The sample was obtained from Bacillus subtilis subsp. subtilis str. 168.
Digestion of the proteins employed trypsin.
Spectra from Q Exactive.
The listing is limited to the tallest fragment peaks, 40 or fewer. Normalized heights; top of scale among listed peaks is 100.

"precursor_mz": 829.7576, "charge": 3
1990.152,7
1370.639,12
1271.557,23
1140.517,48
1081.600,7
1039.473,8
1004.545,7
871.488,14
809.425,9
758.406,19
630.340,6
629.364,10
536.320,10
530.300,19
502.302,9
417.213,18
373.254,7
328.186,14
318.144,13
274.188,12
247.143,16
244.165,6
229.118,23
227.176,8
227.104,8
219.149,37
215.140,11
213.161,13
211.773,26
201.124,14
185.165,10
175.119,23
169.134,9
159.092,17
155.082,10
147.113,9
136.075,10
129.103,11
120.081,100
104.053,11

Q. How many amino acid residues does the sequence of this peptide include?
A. The peptide has 21 residues.

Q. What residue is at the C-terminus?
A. R (arginine).

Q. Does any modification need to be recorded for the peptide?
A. No, there is none to report.

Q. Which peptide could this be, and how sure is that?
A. VFPGYVLVEIVMTDDSWYVVR
Confidence: secure

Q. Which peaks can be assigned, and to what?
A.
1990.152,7 ?
1370.639,12 y11
1271.557,23 y10
1140.517,48 y9
1081.600,7 ?
1039.473,8 y8
1004.545,7 b9
871.488,14 ?
809.425,9 y6
758.406,19 ?
630.340,6 ?
629.364,10 int. PGYVLV
536.320,10 y4
530.300,19 ?
502.302,9 ?
417.213,18 int. PGYV
373.254,7 y3
328.186,14 ?
318.144,13 int. PGY
274.188,12 y2
247.143,16 b2
244.165,6 ?
229.118,23 int. VE
227.176,8 ?
227.104,8 ?
219.149,37 a2
215.140,11 ?
213.161,13 ?
211.773,26 ?
201.124,14 int. VE-CO
185.165,10 ?
175.119,23 y1
169.134,9 ?
159.092,17 imm W
155.082,10 int. PG
147.113,9 ?
136.075,10 imm Y
129.103,11 ?
120.081,100 imm F
104.053,11 imm M

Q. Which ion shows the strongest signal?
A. The ion imm F gives the peak at m/z 120.081; it corresponds to the immonium ion of phenylalanine.

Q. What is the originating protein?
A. Transcription termination/antitermination protein NusG (nusG, Q06795), residues 60 to 80.

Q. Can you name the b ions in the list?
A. b2 and b9.

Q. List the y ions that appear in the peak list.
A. y1, y2, y3, y4, y6, y8, y9, y10 and y11.